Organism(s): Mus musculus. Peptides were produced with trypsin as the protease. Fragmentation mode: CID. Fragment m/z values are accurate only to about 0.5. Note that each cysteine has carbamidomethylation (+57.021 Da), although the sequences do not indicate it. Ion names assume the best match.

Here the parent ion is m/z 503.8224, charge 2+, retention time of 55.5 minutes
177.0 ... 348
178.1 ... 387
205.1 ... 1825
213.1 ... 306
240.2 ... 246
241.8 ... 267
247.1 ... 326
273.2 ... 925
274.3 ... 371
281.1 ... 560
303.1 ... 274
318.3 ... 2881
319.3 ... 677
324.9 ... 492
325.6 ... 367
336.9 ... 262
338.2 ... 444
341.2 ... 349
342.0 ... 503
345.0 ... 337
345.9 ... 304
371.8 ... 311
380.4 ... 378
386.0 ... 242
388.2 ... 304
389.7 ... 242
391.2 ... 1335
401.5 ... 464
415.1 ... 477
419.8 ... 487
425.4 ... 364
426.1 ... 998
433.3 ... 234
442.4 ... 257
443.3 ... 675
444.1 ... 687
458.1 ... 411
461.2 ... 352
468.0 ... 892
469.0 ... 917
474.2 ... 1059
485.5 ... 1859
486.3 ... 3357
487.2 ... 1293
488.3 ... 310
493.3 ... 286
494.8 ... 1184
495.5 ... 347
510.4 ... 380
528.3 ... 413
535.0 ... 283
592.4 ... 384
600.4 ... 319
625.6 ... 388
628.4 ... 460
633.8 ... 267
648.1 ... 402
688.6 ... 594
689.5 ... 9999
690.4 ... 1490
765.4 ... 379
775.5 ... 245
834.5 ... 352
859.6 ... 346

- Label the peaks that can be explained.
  [(592.4, "y5"), (689.5, "y6 +P"), (859.6, "y8 +GL"), (205.1, "b2 +FG"), (318.3, "b3 +L"), (528.3, "b5 +PI"), (510.4, "b5-H2O"), (177.0, "a2"), (494.8, "parent-H2O 2+"), (690.4, "y6 M+1")]

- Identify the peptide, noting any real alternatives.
  FGLPIVNLK[Label:13C(6)] (98%)

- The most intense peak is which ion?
  At m/z 689.5 the ion is y6, which denotes the last 6 residues (PIVNLK), charge 1+.

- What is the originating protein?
  Collagen alpha-1(XV) chain (Col15a1, O35206), residues 1250 to 1258.

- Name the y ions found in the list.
  y5, y6 and y8.

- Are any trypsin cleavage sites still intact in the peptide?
  It has none.